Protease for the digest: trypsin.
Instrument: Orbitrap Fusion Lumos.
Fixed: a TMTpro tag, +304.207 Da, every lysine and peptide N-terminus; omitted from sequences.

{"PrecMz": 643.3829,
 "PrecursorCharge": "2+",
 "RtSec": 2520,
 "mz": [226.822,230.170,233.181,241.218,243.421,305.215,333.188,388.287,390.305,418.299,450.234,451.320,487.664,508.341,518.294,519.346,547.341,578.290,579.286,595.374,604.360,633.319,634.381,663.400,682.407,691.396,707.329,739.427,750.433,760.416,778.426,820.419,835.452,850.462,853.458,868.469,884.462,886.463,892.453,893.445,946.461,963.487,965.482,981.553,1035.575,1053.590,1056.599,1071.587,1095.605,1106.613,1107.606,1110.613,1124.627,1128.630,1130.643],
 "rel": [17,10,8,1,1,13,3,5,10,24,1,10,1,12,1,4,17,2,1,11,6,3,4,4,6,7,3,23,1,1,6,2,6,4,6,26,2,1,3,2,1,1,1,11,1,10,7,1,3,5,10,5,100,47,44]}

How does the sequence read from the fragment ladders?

In neutral form, the 2+ precursor at m/z 643.3829 has a mass of 1284.751 Da.

In the y series, reading runs from the C-terminus and begins at water plus a proton (19.018):
y1 451.320: +432.302 = K(+304.21)
y2 508.341: +57.021 = G
y3 595.374: +87.033 = S
y4 682.407: +87.033 = S
y5 739.427: +57.020 = G
y6 868.469: +129.042 = E
Last y ion to whole peptide (MH+): 417.29 = L/I with the terminal +304.21

b ladder from the N-terminus, baseline proton = 1.007:
b1 418.299: +417.292 = L/I with the terminal +304.21
b2 547.341: +129.042 = E
b3 604.360: +57.019 = G
b4 691.396: +87.036 = S
b5 778.426: +87.030 = S
b6 835.452: +57.026 = G
Last b -> MH+ - H2O (whole peptide): 432.30 = K(+304.21)

matched_peptide = LEGSSGK; calculated_mass = 1284.753 Da. Note that the steps do not separate L from I.

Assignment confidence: 0.99
Assigned peaks: 868.469 y_6, 418.299 b_1, 739.427 y_5, 547.341 b_2, 305.215 intact tag, 508.341 y_2, 595.374 y_3, 451.320 y_1, 390.305 a_1, 691.396 b_4, 682.407 y_4, 604.360 b_3, 778.426 b_5, 835.452 b_6, 519.346 a_2, 634.381 p-H2O++, 663.400 a_4, 850.462 y_6-H2O, 750.433 a_5, 760.416 b_5-H2O